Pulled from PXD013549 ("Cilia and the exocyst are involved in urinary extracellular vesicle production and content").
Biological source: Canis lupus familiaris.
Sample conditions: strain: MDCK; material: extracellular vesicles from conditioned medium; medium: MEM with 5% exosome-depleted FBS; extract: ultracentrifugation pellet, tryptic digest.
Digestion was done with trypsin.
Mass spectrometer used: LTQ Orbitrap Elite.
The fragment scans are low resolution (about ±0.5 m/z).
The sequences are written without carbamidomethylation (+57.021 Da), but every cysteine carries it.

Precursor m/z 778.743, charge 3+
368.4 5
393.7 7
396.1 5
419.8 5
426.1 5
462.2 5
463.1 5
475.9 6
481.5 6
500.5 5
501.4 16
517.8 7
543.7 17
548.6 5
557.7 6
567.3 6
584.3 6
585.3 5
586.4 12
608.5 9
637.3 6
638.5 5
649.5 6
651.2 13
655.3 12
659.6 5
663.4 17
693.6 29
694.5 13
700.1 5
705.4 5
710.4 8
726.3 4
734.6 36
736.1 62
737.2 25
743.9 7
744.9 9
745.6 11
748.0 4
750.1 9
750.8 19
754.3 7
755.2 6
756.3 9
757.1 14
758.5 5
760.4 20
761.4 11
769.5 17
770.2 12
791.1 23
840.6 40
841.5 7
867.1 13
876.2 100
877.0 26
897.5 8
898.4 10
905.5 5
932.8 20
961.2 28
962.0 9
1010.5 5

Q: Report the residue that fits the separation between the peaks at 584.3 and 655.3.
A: That is a gap of 71.0, so it matches alanine (A) (residue mass 71.0).

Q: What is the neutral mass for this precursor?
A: Taking the proton mass 1.00728 off the m/z and then multiplying by 3 gives 2333.207 Da.

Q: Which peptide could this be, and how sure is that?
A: LGDQGIAVLCPSLLHPSCQIR (high, 99%)

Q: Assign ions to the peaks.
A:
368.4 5 ?
393.7 7 ?
396.1 5 ?
419.8 5 ?
426.1 5 ?
462.2 5 ?
463.1 5 ?
475.9 6 ?
481.5 6 ?
500.5 5 ?
501.4 16 ?
517.8 7 ?
543.7 17 ?
548.6 5 ?
557.7 6 ?
567.3 6 b6-NH3
584.3 6 b6
585.3 5 ?
586.4 12 ?
608.5 9 ?
637.3 6 b7-H2O
638.5 5 ?
649.5 6 ?
651.2 13 ?
655.3 12 b7
659.6 5 ?
663.4 17 y5
693.6 29 ?
694.5 13 ?
700.1 5 ?
705.4 5 ?
710.4 8 b14-H2O(2+)
726.3 4 ?
734.6 36 y12(2+)
736.1 62 ?
737.2 25 ?
743.9 7 ?
744.9 9 ?
745.6 11 ?
748.0 4 ?
750.1 9 ?
750.8 19 ?
754.3 7 b8
755.2 6 ?
756.3 9 ?
757.1 14 ?
758.5 5 ?
760.4 20 y6
761.4 11 y6 M+1
769.5 17 ?
770.2 12 ?
791.1 23 y13(2+)
840.6 40 y14(2+)
841.5 7 ?
867.1 13 ?
876.2 100 y15(2+)
877.0 26 ?
897.5 8 y7
898.4 10 ?
905.5 5 ?
932.8 20 y16(2+)
961.2 28 y17(2+)
962.0 9 ?
1010.5 5 y8

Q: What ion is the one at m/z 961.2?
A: Identity of m/z 961.2: y17(2+) - the last 17 residues (GIAVLCPSLLHPSCQIR), charge 2+.

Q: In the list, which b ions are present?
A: b6, b7 and b8.

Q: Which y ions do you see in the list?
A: y5, y6, y7, y8, y12, y13, y14, y15, y16 and y17.

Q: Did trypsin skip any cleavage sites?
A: It has none.